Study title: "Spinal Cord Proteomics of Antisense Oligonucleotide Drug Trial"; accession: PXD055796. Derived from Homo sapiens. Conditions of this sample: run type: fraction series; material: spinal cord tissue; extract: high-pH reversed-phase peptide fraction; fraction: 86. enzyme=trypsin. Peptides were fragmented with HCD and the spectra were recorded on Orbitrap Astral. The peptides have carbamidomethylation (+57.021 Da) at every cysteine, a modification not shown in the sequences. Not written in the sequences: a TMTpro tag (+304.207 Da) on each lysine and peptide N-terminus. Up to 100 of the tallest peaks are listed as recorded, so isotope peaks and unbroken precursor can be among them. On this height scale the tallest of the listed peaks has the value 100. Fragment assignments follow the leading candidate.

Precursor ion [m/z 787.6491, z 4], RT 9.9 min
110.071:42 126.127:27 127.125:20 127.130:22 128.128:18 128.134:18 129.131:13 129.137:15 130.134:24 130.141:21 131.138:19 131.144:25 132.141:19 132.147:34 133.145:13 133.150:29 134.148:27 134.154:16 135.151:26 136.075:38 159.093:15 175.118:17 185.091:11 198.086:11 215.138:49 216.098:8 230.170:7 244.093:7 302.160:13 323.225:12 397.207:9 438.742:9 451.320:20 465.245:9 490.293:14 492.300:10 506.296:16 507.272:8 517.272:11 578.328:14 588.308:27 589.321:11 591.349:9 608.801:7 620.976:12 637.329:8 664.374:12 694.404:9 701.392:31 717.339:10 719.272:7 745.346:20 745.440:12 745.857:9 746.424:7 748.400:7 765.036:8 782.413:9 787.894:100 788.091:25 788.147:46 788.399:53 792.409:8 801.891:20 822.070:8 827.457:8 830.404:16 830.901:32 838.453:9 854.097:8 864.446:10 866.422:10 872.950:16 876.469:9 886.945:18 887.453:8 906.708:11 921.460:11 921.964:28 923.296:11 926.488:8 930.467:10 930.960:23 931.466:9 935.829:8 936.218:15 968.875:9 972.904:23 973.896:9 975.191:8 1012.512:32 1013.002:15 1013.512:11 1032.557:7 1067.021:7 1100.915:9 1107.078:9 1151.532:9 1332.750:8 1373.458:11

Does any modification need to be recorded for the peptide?
No.

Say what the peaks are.
imm H (110.071); tag reporter (126.127); tag reporter (127.125); tag reporter (127.130); tag reporter (128.128); tag reporter (128.134); tag reporter (129.131); tag reporter (129.137); tag reporter (130.134); tag reporter (130.141); tag reporter (131.138); tag reporter (131.144); tag reporter (132.141); tag reporter (132.147); tag reporter (133.145); tag reporter (133.150); tag reporter (134.148); tag reporter (134.154); tag reporter (135.151); imm Y (136.075); imm W (159.093); y1 (175.118); b4^2+ (438.742); y4 (517.272); y5 (588.308); b7^2+ (608.801); y6 (701.392); b10^2+ (745.346); b11^2+ (801.891); b12^2+ (830.404); b12^2+ M+1 (830.901); y7 (838.453); b20^3+ (854.097); b4 (876.469); b13^2+ (886.945); b13^2+ M+1 (887.453); b14-H2O^2+ (921.460); b14-NH3^2+ (921.964); b14^2+ (930.467); y9 (1012.512); y9 M+1 (1013.512)

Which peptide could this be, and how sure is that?
NWRDPDQTDGLGLSYLSSHIANVER 0.99

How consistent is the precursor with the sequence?
A theoretical m/z of 787.6499 puts the error at -1.0 ppm.

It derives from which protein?
Gelsolin (GSN, P06396), residues 395 to 419.